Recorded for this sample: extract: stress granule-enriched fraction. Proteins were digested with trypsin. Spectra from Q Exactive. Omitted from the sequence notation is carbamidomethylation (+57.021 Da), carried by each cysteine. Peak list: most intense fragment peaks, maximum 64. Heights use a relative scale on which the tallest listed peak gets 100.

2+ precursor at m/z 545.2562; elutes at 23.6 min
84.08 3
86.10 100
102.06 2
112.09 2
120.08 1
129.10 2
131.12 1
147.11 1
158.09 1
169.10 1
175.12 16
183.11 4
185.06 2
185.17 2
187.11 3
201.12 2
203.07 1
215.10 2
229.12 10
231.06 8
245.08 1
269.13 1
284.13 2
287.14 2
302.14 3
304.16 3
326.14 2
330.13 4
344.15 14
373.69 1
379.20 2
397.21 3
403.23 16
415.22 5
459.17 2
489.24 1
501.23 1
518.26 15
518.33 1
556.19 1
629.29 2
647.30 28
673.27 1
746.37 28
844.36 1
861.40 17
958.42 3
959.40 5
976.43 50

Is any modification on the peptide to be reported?
Yes. Modification(s): deamidation on N2.

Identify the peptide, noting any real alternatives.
{"LN[Deamidated]DVEDVER": "very strong, 99%"}

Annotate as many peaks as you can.
86.10 is immonium L/I; 102.06 is immonium E; 112.09 is immonium R-NH3; 158.09 is y1-NH3; 175.12 is y1; 187.11 is int(DV-CO); 201.12 is a2; 203.07 is int(N[Deamidated]D-CO); 215.10 is int(DV); 229.12 is b2; 231.06 is int(N[Deamidated]D); 245.08 is int(ED); 287.14 is y2-NH3; 304.16 is y2; 326.14 is b3-H2O; 330.13 is int(N[Deamidated]DV); 344.15 is b3; 373.69 is y6++; 403.23 is y3; 459.17 is int(N[Deamidated]DVE); 501.23 is y4-NH3; 518.26 is y4; 629.29 is y5-H2O; 647.30 is y5; 746.37 is y6; 844.36 is y7-NH3; 861.40 is y7; 958.42 is y8-H2O; 959.40 is y8-NH3; 976.43 is y8

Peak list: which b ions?
b2 and b3.

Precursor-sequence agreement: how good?
Theoretical m/z 545.2566; mass error -0.7 ppm.

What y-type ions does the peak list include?
y1, y2, y3, y4, y5, y6, y7 and y8.